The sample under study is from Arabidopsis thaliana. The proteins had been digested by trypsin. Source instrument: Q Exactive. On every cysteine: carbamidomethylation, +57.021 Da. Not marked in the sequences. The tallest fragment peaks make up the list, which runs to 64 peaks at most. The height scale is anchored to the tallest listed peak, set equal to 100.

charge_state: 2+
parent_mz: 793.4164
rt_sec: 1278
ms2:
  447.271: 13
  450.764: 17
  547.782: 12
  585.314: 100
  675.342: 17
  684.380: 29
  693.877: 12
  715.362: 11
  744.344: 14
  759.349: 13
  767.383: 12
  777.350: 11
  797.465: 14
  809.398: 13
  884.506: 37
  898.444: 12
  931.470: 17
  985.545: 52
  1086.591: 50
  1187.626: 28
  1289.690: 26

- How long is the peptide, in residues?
  Number of residues: 15.

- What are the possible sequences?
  {"AEPTTTTSLVPANQR": 0.99}

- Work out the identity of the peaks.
  585.314 -> y5, 684.380 -> y6, 797.465 -> y7, 884.506 -> y8, 985.545 -> y9, 1086.591 -> y10, 1187.626 -> y11

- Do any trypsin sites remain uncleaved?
  It has none.

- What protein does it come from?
  Large ribosomal subunit protein uL13c (RPL13, Q9SYL9), residues 59 to 73.

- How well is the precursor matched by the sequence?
  The theoretical value, m/z 793.4127, yields a relative error of +4.7 ppm.